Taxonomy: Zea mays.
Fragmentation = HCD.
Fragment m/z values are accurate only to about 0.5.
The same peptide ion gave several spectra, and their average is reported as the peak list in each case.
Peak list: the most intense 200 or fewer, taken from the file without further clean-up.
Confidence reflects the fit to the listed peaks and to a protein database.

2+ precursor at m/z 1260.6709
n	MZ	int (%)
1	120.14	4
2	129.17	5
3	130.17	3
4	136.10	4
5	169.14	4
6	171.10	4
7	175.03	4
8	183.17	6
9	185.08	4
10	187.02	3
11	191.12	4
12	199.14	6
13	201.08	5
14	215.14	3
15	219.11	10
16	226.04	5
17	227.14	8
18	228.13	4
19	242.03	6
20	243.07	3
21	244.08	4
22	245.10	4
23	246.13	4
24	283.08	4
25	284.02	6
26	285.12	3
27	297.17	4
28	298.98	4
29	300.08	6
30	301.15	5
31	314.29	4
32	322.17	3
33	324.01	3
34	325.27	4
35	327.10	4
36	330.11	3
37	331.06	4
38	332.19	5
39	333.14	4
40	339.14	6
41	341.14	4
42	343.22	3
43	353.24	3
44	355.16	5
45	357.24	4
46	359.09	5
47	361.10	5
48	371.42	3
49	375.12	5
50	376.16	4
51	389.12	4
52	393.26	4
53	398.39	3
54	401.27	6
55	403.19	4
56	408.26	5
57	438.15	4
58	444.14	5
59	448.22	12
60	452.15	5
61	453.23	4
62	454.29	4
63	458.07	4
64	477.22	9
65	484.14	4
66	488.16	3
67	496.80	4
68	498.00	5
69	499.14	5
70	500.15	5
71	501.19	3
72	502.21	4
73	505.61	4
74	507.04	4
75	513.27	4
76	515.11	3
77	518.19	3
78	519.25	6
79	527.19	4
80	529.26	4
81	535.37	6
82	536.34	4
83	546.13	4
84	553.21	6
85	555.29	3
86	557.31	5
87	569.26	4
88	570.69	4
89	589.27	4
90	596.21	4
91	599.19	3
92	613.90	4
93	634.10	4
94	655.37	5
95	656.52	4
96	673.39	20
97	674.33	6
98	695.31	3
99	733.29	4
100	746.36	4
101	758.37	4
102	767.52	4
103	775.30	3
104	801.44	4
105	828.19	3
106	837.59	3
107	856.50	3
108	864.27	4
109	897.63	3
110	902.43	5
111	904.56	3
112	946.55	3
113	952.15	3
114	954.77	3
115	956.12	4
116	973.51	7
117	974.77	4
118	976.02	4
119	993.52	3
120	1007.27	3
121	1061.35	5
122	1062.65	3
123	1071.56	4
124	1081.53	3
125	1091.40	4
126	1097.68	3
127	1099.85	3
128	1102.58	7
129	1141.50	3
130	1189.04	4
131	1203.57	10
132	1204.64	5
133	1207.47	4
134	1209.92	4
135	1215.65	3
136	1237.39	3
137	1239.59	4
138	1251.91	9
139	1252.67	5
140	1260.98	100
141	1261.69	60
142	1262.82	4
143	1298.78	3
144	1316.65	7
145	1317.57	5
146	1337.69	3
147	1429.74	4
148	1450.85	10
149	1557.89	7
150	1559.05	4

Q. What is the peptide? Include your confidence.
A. AFLSTADSAVQLLTEATKPVSGWK
ID confidence: 99%
Close rivals: n/a

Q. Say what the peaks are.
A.
F immonium 120.14
a2 191.12
b2-H2O 201.08
b2 219.11
b3 332.19
y2 333.14
b4-H2O 401.27
y4 477.22
b5-H2O 502.21
y6-H2O 655.37
y6 673.39
y6 M+1 674.33
b8-H2O 775.30
y7 801.44
y8 902.43
y9 973.51
y10 1102.58
y11 1203.57
prec-H2O^2+ 1251.91
y12 1316.65
y13 1429.74
y14 1557.89
y14 M+1 1559.05